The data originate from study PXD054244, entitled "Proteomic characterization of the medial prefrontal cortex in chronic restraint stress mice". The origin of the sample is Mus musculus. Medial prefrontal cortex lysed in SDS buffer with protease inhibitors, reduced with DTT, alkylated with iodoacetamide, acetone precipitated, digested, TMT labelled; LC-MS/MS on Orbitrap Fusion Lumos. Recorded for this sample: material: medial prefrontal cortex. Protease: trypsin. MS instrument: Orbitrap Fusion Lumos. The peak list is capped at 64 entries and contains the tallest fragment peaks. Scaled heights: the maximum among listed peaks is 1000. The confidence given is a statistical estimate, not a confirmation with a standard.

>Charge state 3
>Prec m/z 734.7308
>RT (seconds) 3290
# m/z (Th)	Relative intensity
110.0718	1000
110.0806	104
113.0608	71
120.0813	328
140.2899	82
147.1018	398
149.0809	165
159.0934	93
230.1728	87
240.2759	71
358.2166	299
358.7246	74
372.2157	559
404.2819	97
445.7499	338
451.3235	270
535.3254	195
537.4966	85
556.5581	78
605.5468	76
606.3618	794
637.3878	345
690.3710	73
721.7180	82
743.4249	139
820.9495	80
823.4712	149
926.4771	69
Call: (+304.21)-VMAHFVENFWGEK(+304.21) (confidence 99%)
PTMs: a TMTpro tag on the N-terminus and a TMTpro tag on K13; Calculated monoisotopic mass: 2201.1589 Da; Precursor mass error: +5.3 ppm; Bond coverage: 8 of 12; Protein match: F-BAR domain only protein 2 (Fcho2, Q3UQN2); Location: 2-14; Precursor neutral mass: 2201.171 Da
Peak assignments:
mz,ion
110.0718,immonium H
120.0813,immonium F
159.0934,immonium W
372.2157,b4++
404.2819,b1+
445.7499,b5++
451.3235,y1+
535.3254,b2+
606.3618,b3+
637.3878,y3+
690.3710,b9++
743.4249,b4+
823.4712,y4+